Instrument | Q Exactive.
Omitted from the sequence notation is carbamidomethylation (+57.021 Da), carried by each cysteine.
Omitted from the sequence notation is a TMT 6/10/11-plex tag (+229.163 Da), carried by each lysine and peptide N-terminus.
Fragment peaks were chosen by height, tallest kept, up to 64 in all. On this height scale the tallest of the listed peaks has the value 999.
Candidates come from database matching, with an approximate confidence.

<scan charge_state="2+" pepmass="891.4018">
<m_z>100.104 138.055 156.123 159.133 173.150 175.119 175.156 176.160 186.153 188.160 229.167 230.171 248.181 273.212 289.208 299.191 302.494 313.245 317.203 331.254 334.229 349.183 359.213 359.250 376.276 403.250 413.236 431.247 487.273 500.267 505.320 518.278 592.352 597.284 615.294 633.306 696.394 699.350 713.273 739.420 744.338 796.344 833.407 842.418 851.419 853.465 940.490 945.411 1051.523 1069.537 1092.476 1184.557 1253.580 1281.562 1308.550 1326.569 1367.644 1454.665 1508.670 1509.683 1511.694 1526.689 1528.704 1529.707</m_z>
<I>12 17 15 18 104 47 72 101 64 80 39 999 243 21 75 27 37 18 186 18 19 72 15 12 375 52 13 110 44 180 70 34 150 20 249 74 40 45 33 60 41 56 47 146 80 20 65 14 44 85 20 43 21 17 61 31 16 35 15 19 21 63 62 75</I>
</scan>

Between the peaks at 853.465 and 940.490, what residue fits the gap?
gap=87.025; residue=serine (S); residue mass=87.032

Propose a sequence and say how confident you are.
#1 SNS[Phospho]DESNFSEK: 0.99

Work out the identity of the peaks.
376.28 y(1) | 505.32 y(2) | 592.35 y(3) | 739.42 y(4) | 853.47 y(5) | 940.49 y(6) | 1069.54 y(7) | 1184.56 y(8) | 317.20 b(1) | 431.25 b(2) | 713.27 b(4) | 359.25 y(1)-NH3 | 1051.52 y(7)-H2O | 1253.58 y(9)-H3PO4 | 413.24 b(2)-H2O | 500.27 b(3)-H3PO4 | 615.29 b(4)-H3PO4 | 744.34 b(5)-H3PO4 | 945.41 b(7)-H3PO4 | 1092.48 b(8)-H3PO4 | 1308.55 b(10)-H3PO4 | 289.21 a(1) | 403.25 a(2) | 842.42 parent-H3PO4^2+ | 230.17 intact tag